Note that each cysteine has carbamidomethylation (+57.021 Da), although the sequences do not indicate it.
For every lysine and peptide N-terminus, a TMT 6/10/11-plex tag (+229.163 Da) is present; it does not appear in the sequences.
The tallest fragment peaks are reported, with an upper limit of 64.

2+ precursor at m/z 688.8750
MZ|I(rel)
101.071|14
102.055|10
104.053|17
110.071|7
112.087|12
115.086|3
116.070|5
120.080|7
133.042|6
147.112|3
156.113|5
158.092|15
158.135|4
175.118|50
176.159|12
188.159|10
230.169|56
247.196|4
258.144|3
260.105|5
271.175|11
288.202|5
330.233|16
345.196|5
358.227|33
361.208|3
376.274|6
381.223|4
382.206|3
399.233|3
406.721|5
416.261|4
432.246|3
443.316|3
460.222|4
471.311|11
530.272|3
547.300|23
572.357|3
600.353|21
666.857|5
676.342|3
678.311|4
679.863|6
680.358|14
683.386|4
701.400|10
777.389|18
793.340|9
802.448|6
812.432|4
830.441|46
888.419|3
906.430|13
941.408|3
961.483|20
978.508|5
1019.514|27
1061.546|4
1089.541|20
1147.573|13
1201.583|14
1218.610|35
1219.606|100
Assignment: QLETEMQLR
Estimated confidence: secure
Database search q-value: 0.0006
Species: Nematostella vectensis
Observed mass: 1375.735 Da
Explained peaks:
y1	175.12
y2	288.20
y3	416.26
y4	547.30
y5	676.34
y6	777.39
y7	906.43
y8	1019.51
b1	358.23
b2	471.31
b3	600.35
b4	701.40
b5	830.44
b6	961.48
b7	1089.54
y1-NH3	158.09
y2-NH3	271.18
y3-NH3	399.23
y4-NH3	530.27
y7-H2O	888.42
b4-H2O	683.39
b5-H2O	812.43
a1	330.23
a2	443.32
a3	572.36
a5	802.45
a7	1061.55
parent-H2O^2	679.86
parent-NH3^2	680.36
int. MQ	260.11
Q immonium	101.07
E immonium	102.06
M immonium	104.05
R-NH3 immonium	112.09
cleaved tag	230.17

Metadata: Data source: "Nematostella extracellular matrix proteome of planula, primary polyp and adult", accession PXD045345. The sample was prepared from Nematostella vectensis. Sample conditions: material: decellularized mesoglea (extracellular matrix). Digestion: trypsin. The instrument in this experiment was Q Exactive.